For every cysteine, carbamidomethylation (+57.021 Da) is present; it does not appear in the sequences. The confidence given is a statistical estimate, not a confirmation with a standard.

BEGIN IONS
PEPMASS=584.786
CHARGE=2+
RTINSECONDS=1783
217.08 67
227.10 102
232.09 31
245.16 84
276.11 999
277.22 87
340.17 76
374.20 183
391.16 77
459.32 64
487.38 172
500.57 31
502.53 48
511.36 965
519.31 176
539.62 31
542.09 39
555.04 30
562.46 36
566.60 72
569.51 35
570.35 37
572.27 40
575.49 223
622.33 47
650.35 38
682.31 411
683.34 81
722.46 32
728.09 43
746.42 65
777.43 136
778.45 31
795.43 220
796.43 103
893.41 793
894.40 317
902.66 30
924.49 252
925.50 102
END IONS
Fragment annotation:
ion	m/z
y2 +TR	276.11
y3 +D	391.16
y4 +Q	519.31
y5 +Y	682.31
y6 +L	795.43
y7 +E	924.49
y8^2 +P	511.36
b2 +FP	245.16
b3 +E	374.20
b4 +L	487.38
b5 +Y	650.35
b7 +QD	893.41
y6-18	777.43
b2-18	227.10
a2	217.08
a4	459.32
a5	622.33
y5+i	683.34
y6+i	796.43
b7+i	894.40
y7+i	925.50
Candidate sequences:
1. FPELYQDTR | 0.99
Mods: none
Calculated mass: 1167.5560 Da
Intensity explained: 84%
Backbone bonds with an ion: 7 of 8
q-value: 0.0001
Protein: Large ribosomal subunit protein uL3m (Tb03.5L5.850, Q580R4)
Position in protein: 111-119

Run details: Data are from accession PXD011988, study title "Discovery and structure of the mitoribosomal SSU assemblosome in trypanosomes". Sampled organism(s): Trypanosoma brucei brucei TREU927. Recorded for this sample: strain: TREU927; material: affinity-purified mitoribosomal small subunit assembly intermediate. Digestion was done with trypsin. What were the spectra measured on? LTQ Orbitrap Elite. Low-resolution MS/MS; allow 0.5 m/z on fragment masses.